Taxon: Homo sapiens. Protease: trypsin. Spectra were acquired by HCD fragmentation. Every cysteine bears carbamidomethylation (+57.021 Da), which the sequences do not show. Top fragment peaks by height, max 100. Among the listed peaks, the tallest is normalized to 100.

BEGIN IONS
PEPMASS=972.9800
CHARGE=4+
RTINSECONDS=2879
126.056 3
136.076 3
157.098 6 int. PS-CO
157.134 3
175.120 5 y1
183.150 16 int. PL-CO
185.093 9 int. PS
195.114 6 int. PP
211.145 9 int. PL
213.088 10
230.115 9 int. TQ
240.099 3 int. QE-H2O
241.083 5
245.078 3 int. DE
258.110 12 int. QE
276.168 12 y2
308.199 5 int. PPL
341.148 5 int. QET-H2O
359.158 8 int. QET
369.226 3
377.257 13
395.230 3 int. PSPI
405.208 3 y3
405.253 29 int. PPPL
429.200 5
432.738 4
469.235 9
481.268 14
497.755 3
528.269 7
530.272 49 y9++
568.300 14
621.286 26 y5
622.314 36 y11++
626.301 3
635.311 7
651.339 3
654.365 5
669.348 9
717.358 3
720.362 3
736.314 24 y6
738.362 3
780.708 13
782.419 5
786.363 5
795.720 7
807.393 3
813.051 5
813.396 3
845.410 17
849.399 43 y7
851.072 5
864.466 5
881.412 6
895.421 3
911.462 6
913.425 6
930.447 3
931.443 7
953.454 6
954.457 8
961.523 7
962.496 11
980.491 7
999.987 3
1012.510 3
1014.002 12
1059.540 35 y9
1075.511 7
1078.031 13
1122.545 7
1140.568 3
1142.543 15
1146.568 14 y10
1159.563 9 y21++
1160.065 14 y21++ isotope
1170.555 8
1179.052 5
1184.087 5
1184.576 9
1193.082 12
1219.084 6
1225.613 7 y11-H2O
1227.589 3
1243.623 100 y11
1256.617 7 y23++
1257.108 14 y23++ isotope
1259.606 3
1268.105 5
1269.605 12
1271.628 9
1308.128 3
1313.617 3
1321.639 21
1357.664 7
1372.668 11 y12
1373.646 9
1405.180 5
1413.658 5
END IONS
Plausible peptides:
1. (ac)-ALDEVTSSQPPPLPPPPPPAQETQEPSPILDSEETR (0.90)
Modifications: acetylation on the N-terminus | Theoretical neutral mass: 3887.8953 Da | Precursor mass error: -1.1 ppm | Intensity explained: 53% | Organism: Homo sapiens | Measured neutral mass: 3887.891 Da | Residues whose order the peaks leave open: A1-L13, P16-Q24, P28-I29, S32-E33